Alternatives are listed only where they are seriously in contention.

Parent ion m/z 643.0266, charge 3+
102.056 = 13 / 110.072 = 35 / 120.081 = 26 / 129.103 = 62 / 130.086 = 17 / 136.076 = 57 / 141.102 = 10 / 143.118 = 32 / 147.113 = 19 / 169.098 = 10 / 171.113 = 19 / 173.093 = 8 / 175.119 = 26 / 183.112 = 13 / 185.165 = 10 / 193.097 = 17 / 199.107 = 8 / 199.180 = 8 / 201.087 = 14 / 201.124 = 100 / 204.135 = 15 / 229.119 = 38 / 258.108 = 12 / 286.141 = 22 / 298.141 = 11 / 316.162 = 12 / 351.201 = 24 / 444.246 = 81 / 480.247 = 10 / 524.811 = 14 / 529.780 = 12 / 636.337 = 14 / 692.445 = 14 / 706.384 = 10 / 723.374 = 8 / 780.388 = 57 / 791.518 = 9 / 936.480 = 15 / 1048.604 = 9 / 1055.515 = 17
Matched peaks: 147.113: y1 | 204.135: y2 | 351.201: y3 | 480.247: y4 | 636.337: y6 | 723.374: y7 | 780.388: y8 | 936.480: y10 | 692.445: b6 | 791.518: b7 | 1048.604: b10 | 524.811: b10++ | 129.103: y1-H2O | 130.086: y1-NH3 | 258.108: int(AEG) | 286.141: int(EGV) | 102.056: Imm-E | 110.072: Imm-H | 120.081: Imm-F
Candidate peptides:
#1 KHSIIIVAEGVGSGVEFGK	near certain
Calculated monoisotopic mass: 1926.0575 Da
Backbone bonds with an ion: 11 of 18

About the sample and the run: The sample comes from Bacillus subtilis subsp. subtilis str. 168. The sample: strain: 168. Digestion was done with trypsin. Instrument: Q Exactive.